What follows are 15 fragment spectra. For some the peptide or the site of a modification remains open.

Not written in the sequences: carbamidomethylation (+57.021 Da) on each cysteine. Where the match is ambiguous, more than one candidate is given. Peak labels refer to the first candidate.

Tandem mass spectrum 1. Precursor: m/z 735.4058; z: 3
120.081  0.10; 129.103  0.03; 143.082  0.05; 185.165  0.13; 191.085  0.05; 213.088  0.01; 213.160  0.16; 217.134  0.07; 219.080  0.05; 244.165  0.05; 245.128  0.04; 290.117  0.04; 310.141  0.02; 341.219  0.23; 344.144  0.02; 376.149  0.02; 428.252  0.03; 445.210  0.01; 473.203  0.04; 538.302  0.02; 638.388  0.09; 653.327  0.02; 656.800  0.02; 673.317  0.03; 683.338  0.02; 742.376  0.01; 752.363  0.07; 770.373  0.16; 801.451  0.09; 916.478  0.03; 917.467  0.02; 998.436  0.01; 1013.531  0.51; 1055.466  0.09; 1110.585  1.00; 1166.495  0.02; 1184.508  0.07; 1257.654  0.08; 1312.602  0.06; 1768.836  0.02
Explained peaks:
mz,ion
129.103,y1-H2O
185.165,a2
213.160,b2
801.451,y7
916.478,y8
1257.654,y12
Peptide: VIIENLHKIGGNDNLLEGQK
Estimated confidence: 0.60
Also possible: anything else [0.40]

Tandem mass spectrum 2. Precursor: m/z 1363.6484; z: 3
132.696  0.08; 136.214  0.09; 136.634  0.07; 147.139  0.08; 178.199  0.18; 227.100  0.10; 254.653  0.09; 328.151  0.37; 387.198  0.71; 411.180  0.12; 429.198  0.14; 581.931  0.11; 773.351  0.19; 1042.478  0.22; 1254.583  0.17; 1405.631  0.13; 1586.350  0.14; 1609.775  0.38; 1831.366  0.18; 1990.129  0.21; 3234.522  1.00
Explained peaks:
mz,ion
328.151,b3
387.198,y3
411.180,b4-H2O
429.198,b4
773.351,y7
1042.478,y10
1609.775,y15
3234.522,y31
Peptide: TPETPVTEPITNGSSAPETPKEESPIVEEPTAPSSDPDR
Estimated confidence: 0.60
Also possible: anything else [0.40]

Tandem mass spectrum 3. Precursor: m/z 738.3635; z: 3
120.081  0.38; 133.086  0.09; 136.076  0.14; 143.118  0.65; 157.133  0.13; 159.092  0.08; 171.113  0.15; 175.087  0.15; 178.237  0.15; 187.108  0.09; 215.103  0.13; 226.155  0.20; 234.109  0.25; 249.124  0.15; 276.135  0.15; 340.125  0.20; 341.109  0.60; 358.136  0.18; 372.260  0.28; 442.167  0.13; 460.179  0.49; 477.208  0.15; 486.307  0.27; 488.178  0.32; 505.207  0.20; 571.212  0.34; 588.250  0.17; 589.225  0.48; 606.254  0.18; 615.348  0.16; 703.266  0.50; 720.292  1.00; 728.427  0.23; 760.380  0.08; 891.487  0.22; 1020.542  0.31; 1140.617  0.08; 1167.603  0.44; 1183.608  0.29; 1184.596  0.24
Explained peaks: no assignments
Peptide: unidentified

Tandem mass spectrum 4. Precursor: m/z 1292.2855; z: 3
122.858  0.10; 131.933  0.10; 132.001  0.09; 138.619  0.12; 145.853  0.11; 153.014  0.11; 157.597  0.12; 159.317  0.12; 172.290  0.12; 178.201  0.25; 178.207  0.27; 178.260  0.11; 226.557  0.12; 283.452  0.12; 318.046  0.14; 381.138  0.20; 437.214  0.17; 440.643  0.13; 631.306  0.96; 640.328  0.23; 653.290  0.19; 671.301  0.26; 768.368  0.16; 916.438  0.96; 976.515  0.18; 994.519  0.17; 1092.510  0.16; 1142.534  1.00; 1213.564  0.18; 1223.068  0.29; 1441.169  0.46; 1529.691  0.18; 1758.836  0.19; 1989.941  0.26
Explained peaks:
mz,ion
437.214,internal-PPGAN
631.306,y6
653.290,b7-H2O
671.301,b7
916.438,y9
976.515,b10-H2O
994.519,b10
1142.534,y11
1213.564,y12
1223.068,y24++
1441.169,y29++
Peptide: SNDPASVPLLPPGANPPYPSNPYASASAPEPSTPGSDQK
Estimated confidence: 0.60
Also possible: anything else [0.40]

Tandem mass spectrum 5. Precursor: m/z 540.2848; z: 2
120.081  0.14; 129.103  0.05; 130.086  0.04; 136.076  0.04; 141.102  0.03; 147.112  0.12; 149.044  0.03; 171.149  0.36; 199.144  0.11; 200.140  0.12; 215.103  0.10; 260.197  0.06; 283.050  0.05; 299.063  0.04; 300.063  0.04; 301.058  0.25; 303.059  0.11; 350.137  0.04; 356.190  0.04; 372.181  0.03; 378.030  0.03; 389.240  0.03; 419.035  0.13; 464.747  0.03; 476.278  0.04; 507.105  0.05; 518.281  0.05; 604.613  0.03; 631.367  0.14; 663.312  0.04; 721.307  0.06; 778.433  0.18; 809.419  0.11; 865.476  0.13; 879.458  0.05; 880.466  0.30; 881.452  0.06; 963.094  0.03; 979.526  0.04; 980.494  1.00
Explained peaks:
mz,ion
129.103,y1-H2O
130.086,y1-NH3
136.076,imm(Y)
147.112,y1
260.197,y2
389.240,y3
518.281,y4
Peptide: TVYPTEELK
Estimated confidence: 0.75
Also possible: VTPTYEELK [0.15]
More than one sequence is compatible with the scan.

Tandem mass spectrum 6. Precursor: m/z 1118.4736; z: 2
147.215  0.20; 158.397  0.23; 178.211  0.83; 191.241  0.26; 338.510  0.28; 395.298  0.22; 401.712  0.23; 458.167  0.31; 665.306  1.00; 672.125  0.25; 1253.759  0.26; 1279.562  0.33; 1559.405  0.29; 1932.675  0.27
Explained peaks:
mz,ion
1279.562,b12
Peptide: CLMGATEM(+15.99)GQLAM(+15.99)EYLDDR
Estimated confidence: 0.10
Also possible: CLM(+15.99)GATEM(+15.99)GQLAMEYLDDR [0.10]; CLM(+15.99)GATEMGQLAM(+15.99)EYLDDR [0.05]; anything else [0.75]
Too few site-determining ions to place the modification firmly.

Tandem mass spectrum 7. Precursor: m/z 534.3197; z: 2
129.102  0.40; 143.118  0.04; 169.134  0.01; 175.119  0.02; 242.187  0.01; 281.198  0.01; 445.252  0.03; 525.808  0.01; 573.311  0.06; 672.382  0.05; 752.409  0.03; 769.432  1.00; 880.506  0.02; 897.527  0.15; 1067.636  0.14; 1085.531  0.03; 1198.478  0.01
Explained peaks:
mz,ion
129.102,y1-H2O
143.118,a2
281.198,b3-H2O
525.808,p-NH3++
752.409,y7-NH3
769.432,y7
880.506,y8-NH3
897.527,y8
1067.636,p
Peptide: LGKHKQTAGK
Estimated confidence: 0.55
Also possible: anything else [0.45]

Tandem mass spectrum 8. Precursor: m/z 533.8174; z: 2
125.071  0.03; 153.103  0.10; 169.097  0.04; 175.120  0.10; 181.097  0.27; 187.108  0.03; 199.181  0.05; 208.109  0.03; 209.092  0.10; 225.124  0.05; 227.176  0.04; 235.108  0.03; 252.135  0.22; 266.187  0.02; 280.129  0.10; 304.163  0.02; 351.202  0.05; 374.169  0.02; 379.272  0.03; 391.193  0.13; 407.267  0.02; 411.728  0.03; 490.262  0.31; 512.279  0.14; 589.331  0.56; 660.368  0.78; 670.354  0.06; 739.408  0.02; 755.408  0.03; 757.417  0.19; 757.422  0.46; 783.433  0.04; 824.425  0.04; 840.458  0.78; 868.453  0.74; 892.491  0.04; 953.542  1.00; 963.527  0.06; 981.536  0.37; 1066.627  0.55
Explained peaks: no assignments
Peptide: no confident match

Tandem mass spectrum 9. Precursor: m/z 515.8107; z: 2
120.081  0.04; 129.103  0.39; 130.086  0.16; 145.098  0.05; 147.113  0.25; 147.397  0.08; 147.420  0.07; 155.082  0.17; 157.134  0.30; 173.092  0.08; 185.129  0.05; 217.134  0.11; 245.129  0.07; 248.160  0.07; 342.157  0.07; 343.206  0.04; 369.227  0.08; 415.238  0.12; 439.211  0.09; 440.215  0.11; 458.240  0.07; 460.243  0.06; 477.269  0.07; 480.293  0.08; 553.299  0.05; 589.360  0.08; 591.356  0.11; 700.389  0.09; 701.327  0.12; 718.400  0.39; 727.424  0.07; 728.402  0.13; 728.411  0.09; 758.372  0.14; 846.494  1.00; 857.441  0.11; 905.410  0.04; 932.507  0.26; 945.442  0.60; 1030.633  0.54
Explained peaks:
mz,ion
129.103,y1-H2O
130.086,y1-NH3
147.113,y1
157.134,a2
185.129,b2
415.238,y7-NH3++
480.293,y8++
553.299,b5-H2O
589.360,y5
700.389,y6-H2O
718.400,y6
846.494,y7
Peptide: AIKEESLLK
Estimated confidence: 0.95

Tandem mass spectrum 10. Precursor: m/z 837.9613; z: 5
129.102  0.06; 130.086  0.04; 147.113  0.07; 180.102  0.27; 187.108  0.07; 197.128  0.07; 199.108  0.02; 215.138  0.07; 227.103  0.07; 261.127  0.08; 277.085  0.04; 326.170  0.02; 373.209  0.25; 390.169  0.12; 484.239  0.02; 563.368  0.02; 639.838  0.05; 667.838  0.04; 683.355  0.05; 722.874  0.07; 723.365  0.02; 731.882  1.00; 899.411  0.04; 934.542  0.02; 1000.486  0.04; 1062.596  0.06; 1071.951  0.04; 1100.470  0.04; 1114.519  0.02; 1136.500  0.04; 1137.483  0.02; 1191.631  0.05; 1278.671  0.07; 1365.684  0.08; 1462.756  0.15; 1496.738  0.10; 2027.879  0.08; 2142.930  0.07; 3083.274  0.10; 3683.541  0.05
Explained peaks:
mz,ion
129.102,y1-H2O
130.086,y1-NH3
147.113,y1
187.108,y3++
197.128,b2-CH4SO
261.127,b2
326.170,b3-CH4SO
373.209,y3
390.169,b3
484.239,y4-H2O
899.411,y15++
1071.951,y18++
1496.738,y12
2027.879,y17
2142.930,y18
3083.274,y26
3683.541,y32
Peptide: LM(+15.99)ELANAESQHADMDQDKDDDDADYYRQEVGVEPEK
Estimated confidence: 0.90

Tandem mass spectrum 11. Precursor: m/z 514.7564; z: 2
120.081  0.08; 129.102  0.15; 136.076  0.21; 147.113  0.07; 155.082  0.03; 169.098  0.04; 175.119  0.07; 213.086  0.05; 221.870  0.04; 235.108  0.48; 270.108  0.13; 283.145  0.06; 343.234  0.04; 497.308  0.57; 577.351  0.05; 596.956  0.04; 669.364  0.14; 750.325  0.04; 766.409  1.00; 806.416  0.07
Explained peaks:
mz,ion
120.081,imm(F)
129.102,y1-H2O
147.113,y1
155.082,internal-PG
213.086,internal-DP
235.108,a2
270.108,internal-PGD
343.234,y3
497.308,y5
669.364,y7
766.409,y8
Peptide: DFPGDPGPVK
Estimated confidence: 0.90

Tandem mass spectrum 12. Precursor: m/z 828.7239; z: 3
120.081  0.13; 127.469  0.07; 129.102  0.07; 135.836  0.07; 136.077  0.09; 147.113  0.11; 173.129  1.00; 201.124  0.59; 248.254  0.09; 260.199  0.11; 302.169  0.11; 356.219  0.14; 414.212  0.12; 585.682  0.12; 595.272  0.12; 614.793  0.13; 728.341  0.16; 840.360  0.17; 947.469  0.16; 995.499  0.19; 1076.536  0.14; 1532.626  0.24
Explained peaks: no assignments
Peptide: no peptide assigned

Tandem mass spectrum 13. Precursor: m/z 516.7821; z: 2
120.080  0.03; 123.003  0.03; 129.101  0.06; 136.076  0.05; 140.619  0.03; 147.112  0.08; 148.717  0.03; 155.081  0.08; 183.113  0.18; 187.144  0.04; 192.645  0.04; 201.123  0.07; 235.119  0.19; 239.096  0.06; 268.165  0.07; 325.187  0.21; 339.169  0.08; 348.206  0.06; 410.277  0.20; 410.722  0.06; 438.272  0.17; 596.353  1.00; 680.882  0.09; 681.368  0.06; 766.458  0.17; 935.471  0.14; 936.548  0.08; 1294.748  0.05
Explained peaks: no assignments
Peptide: unassigned

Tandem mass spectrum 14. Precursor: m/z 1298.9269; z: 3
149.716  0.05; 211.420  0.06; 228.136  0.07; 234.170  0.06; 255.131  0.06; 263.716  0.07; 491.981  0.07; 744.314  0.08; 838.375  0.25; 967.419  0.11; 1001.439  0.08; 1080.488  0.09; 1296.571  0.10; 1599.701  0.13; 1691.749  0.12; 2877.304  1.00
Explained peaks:
mz,ion
228.136,internal-NL
838.375,y7
967.419,y8
1001.439,b10-NH3
1080.488,y9
1296.571,y11
1599.701,y14
2877.304,y26
Peptide: LSSNLSDSDVPQVLSHDTTEGLSTDSEIESETMSQR
Estimated confidence: 0.60
Also possible: anything else [0.40]

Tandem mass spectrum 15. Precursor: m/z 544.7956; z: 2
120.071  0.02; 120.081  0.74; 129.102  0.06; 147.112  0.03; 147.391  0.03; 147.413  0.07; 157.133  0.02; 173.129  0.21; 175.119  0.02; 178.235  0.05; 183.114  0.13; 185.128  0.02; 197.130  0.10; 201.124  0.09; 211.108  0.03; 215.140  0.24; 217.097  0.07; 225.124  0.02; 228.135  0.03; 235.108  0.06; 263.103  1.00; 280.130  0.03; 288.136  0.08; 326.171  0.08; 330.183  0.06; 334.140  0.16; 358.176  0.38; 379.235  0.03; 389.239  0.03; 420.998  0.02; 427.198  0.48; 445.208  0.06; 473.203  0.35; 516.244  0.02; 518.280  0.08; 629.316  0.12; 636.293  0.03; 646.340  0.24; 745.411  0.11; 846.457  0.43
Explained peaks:
mz,ion
129.102,y1-H2O
147.112,y1
215.140,a2
225.124,b2-H2O
326.171,b3-H2O
389.239,y3
518.280,y4
629.316,y5-NH3
646.340,y5
745.411,y6
846.457,y7
Peptide: EITVQELEK
Estimated confidence: 0.98

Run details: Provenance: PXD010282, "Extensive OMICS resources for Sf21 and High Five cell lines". The study's record names Spodoptera frugiperda and Trichoplusia ni. Digestion of the proteins employed trypsin. Where isotope peaks gave a fragment's charge, it was converted to its singly charged m/z.